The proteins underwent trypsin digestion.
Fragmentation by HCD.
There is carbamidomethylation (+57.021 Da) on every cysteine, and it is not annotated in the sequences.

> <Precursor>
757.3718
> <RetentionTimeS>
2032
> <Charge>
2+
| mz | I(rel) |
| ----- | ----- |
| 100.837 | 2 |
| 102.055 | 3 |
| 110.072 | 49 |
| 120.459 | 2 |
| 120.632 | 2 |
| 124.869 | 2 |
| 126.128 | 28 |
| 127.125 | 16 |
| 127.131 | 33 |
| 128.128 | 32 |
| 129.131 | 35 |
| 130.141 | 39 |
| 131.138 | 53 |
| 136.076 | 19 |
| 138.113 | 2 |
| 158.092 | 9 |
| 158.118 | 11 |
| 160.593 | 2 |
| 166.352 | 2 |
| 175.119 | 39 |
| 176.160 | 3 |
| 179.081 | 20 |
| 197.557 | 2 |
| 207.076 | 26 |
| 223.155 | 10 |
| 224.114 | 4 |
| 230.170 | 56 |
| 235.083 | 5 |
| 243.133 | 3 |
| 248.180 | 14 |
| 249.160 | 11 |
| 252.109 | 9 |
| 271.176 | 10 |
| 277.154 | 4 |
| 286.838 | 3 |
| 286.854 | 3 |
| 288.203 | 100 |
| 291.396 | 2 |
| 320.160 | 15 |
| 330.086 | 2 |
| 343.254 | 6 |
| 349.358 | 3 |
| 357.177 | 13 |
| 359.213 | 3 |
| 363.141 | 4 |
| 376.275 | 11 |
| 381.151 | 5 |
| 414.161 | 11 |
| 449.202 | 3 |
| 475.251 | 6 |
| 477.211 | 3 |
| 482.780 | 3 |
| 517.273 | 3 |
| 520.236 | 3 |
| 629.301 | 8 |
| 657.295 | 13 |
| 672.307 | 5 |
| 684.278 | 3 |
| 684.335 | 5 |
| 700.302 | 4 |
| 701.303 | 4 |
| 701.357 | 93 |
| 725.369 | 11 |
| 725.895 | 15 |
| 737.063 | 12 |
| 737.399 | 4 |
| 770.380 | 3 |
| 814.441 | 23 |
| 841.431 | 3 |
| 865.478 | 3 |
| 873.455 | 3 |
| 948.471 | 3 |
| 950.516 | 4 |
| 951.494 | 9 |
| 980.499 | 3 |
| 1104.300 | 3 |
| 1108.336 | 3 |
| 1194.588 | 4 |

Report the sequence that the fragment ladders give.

Precursor (2+) at m/z 757.3718: neutral mass 1512.729 Da.

We read the y series from the C-terminus, starting from water plus a proton (19.018):
y1 175.119: +156.101 = R
y2 288.203: +113.084 = L/I
y4 517.273: +229.070 = a gap that fits D + N (order open)
y6 701.357: +184.084 = a gap that fits P + S (order open)
y7 814.441: +113.084 = L/I
y8 951.494: +137.053 = H
y10 1194.588: +243.094 = a gap that fits D + Q, or E + N, or G + W (order open)
Step from the final y ion to the whole peptide (MH+): 319.15 = a gap that fits R + Y (order open)

b-ion series, N-terminus onward, starting at 1.007 (a proton):
b1 207.076: +206.069 = Y with the terminal +43.01
b2 320.160: +113.084 = L/I
b3 449.202: +129.042 = E
b5 700.302: +251.100 = a gap that fits H + N (order open)

Between the cleavages of b 449.202 and y 951.494, by the precursor mass: 114.05 = N

Putting the steps together: [Carbamyl]-YLENHL[184.084][229.070]LR. This is not a full sequence. Any L could be I.

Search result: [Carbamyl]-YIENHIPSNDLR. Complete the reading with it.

PS weighs 184.085, for the gap of 184.084.
ND weighs 229.070, for the gap of 229.070.
The whole peptide comes to 1512.732 Da, against 1512.729 measured.

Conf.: 99%
Annotated peaks:
mz,ion
175.119,y1
288.203,y2
517.273,y4
701.357,y6
814.441,y7
951.494,y8
1194.588,y10
207.076,b1
320.160,b2
449.202,b3
700.302,b5
158.092,y1-NH3
271.176,y2-NH3
684.335,y6-NH3
179.081,a1
672.307,a5
224.114,internal-NH-CO
243.133,internal-IE
252.109,internal-NH
357.177,internal-IEN
363.141,internal-ENH-H2O
381.151,internal-ENH
414.161,internal-PSND
102.055,imm. E
110.072,imm. H
136.076,imm. Y